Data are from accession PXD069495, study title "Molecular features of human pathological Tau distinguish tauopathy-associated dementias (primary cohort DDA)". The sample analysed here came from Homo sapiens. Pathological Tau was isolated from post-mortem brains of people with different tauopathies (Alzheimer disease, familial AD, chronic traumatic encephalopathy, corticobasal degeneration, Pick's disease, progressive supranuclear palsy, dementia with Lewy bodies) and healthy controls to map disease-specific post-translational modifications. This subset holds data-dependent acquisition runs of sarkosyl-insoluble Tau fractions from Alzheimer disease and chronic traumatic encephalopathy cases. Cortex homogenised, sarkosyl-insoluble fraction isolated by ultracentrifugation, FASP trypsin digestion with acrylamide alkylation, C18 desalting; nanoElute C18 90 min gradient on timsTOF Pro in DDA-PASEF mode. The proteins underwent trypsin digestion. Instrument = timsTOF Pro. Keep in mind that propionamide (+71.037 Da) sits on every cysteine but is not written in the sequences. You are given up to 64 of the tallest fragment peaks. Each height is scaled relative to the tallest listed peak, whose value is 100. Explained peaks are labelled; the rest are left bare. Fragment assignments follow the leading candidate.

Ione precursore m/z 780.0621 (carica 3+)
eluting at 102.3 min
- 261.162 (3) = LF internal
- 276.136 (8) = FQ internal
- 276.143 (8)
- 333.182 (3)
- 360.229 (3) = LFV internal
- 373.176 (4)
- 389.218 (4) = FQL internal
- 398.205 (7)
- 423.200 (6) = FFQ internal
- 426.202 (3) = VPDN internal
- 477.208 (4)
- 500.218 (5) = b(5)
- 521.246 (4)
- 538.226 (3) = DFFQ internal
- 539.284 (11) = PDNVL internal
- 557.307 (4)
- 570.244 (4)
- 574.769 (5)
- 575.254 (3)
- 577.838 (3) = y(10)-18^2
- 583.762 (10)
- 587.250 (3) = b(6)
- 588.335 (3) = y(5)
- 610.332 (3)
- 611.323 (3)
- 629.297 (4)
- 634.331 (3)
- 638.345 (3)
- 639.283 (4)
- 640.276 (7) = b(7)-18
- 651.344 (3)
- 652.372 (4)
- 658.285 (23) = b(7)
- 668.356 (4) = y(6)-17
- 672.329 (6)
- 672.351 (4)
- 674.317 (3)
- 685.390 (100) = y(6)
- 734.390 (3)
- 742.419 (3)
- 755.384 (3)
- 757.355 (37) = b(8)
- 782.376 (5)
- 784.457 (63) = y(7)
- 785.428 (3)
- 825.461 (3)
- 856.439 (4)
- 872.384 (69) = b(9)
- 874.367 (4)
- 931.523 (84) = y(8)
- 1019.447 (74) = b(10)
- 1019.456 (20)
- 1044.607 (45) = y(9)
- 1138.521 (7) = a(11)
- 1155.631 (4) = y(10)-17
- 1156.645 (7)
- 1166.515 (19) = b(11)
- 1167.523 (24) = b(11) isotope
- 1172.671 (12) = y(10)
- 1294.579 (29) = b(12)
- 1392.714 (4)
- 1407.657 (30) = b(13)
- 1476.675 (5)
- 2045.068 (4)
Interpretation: M(ox)PPSASAVDFFQLFVPDNVLK
Probability: 99%
Lower-ranked matches: none
Elemental formula: C109H164N24O31S
Calculated mass: 2337.1715 Da
Precursor error: -3.0 ppm
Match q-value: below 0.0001
Protein match: PiggyBac transposable element-derived protein 5 (PGBD5, Q8N414)
Taxon: Homo sapiens
Order not shown by the fragments: M1-A5, D17-K21